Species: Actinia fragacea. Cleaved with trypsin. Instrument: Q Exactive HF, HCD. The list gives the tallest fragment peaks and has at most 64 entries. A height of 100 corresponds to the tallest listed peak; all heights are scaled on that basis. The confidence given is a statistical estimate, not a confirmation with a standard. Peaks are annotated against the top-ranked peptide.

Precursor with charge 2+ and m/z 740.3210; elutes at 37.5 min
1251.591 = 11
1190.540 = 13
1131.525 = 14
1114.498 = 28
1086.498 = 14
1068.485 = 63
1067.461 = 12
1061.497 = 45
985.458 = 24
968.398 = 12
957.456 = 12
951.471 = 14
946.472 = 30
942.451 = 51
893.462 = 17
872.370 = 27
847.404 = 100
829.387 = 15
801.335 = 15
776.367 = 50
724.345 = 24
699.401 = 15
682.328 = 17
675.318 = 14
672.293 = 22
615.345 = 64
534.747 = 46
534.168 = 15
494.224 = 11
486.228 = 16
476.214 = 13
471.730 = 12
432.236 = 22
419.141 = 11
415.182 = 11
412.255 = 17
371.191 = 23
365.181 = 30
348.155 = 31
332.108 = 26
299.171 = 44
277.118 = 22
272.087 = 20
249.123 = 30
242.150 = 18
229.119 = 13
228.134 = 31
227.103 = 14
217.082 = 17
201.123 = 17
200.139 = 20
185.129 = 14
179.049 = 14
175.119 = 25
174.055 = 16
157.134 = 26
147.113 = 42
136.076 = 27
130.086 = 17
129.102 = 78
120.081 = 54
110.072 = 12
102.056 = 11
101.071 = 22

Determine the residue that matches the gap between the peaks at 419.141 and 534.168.
For a gap of 115.027, the match is aspartate (D), with residue mass 115.027.

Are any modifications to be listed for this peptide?
No modification to report.

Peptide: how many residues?
Number of residues: 13.

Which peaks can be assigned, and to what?
175.119 = y1 +R, 432.236 = y3 +WA, 675.318 = y5 +QD, 776.367 = y6 +T, 847.404 = y7 +A, 946.472 = y8 +V, 1061.497 = y9 +D, 1190.540 = y10 +E, 419.141 = b4, 534.168 = b5 +D, 829.387 = y7-H2O, 272.087 = b3-H2O, 332.108 = int(SED), 415.182 = int(EDVA), 101.071 = immonium Q, 102.056 = immonium E

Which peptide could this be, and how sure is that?
- DSSEDVATQDWAR - 99%

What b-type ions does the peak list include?
b4 and b5.

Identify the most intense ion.
The peak at m/z 847.404 is assigned to y7, which represents the last 7 residues (ATQDWAR), charge 1+.

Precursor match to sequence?
Computed m/z 740.3210, giving +0.1 ppm error.